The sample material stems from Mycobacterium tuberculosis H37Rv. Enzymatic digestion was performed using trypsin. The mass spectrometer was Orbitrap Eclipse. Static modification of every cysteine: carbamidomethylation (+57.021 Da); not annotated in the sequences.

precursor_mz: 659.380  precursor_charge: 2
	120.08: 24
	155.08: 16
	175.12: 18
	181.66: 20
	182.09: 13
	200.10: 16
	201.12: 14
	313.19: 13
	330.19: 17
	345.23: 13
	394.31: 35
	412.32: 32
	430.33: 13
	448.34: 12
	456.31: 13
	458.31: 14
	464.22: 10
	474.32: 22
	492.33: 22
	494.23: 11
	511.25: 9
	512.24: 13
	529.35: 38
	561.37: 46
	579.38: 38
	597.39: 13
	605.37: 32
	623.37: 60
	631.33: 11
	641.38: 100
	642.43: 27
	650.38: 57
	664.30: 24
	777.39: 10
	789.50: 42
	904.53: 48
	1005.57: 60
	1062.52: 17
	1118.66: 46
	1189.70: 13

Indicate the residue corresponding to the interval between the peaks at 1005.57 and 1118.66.
The gap comes to 113.09. The residue that fits is leucine or isoleucine (L/I), residue mass 113.08.

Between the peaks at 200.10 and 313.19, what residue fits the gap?
Gap: 113.09 | Match: leucine or isoleucine (L/I) | Residue mass: 113.08

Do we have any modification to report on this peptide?
No, none.

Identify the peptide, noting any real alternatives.
QALTDFLAIVAR - confident

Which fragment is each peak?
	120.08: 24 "imm F"
	155.08: 16 "unknown"
	175.12: 18 "y1"
	181.66: 20 "unknown"
	182.09: 13 "b2-18"
	200.10: 16 "b2"
	201.12: 14 "unknown"
	313.19: 13 "b3"
	330.19: 17 "unknown"
	345.23: 13 "y3"
	394.31: 35 "unknown"
	412.32: 32 "unknown"
	430.33: 13 "unknown"
	448.34: 12 "unknown"
	456.31: 13 "unknown"
	458.31: 14 "y4"
	464.22: 10 "unknown"
	474.32: 22 "unknown"
	492.33: 22 "unknown"
	494.23: 11 "unknown"
	511.25: 9 "b5-18"
	512.24: 13 "b5-17"
	529.35: 38 "y5"
	561.37: 46 "unknown"
	579.38: 38 "unknown"
	597.39: 13 "unknown"
	605.37: 32 "unknown"
	623.37: 60 "unknown"
	631.33: 11 "unknown"
	641.38: 100 "unknown"
	642.43: 27 "y6"
	650.38: 57 "p-18^2+"
	664.30: 24 "unknown"
	777.39: 10 "unknown"
	789.50: 42 "y7"
	904.53: 48 "y8"
	1005.57: 60 "y9"
	1062.52: 17 "unknown"
	1118.66: 46 "y10"
	1189.70: 13 "y11"

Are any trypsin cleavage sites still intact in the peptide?
None were missed.

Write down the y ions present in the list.
y1, y3, y4, y5, y6, y7, y8, y9, y10 and y11.

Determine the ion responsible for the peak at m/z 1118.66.
At m/z 1118.66 the ion is y10, which denotes the last 10 residues (LTDFLAIVAR), charge 1+.